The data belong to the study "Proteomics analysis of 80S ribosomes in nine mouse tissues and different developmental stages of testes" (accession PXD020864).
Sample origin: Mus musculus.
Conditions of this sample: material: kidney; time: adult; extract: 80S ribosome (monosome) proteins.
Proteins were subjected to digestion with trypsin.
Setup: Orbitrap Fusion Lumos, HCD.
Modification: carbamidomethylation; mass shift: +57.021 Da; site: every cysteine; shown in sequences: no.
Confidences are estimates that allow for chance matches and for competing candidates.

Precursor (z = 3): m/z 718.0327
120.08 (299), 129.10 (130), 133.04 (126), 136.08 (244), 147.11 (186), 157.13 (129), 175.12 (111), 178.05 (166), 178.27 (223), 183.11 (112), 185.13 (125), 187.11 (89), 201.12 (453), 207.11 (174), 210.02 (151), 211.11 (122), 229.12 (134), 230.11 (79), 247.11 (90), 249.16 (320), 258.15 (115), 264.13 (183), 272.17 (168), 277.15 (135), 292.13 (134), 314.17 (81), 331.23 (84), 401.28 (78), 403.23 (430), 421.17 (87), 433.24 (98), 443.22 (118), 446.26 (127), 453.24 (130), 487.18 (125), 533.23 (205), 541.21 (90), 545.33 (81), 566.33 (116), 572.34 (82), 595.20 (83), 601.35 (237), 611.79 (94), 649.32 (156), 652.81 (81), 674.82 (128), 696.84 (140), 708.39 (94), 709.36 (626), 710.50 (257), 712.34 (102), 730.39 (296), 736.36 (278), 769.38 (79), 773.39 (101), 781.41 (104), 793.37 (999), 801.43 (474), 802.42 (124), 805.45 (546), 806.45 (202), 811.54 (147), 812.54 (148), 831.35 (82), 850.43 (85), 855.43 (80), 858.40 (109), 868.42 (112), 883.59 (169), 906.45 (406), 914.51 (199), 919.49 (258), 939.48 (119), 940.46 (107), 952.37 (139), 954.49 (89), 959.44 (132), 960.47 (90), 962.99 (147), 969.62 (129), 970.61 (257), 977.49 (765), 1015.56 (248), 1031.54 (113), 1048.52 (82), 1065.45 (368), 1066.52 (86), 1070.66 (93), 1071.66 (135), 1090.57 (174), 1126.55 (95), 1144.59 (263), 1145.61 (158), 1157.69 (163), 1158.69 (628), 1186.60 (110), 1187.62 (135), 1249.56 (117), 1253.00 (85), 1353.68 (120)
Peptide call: EVDVEKVSAFENPYVDAIK (near certain)
Chemical formula: C97H150N22O33
Monoisotopic mass: 2151.0736 Da
Error: +1.3 ppm
Share of listed intensity explained: 23%
Backbone bonds with an ion: 11 of 18
Protein: Guanine nucleotide-binding protein G(q) subunit alpha (Gnaq, P21279)
Position in protein: 115-133
Species: Mus musculus
Measured neutral mass: 2151.076 Da
Order taken from the database: E1-V2, D3-V4, E5-V7, S8-F10, A17-I18
Explained peaks: 120.08 (F immonium) | 129.10 (y_1-H2O) | 136.08 (Y immonium) | 147.11 (y_1) | 201.12 (a_2) | 211.11 (b_2-H2O) | 229.12 (b_2) | 258.15 (VSA internal) | 314.17 (VDV internal) | 331.23 (y_3) | 403.23 (y_7++) | 443.22 (b_4) | 446.26 (y_4) | 545.33 (y_5) | 708.39 (y_6) | 781.41 (b_7-H2O) | 805.45 (y_7) | 855.43 (y_15++) | 919.49 (y_8) | 939.48 (b_9-H2O) | 940.46 (b_9-NH3) | 1048.52 (y_9) | 1353.68 (y_12)
Looks chimeric with: QYETLAEMVVPR (2+), giving 175.12 (y_1) | 272.17 (y_2) | 292.13 (b_2) | 421.17 (b_3) | 601.35 (y_5) | 730.39 (y_6) | 801.43 (y_7) | 914.51 (y_8) | 1015.56 (y_9)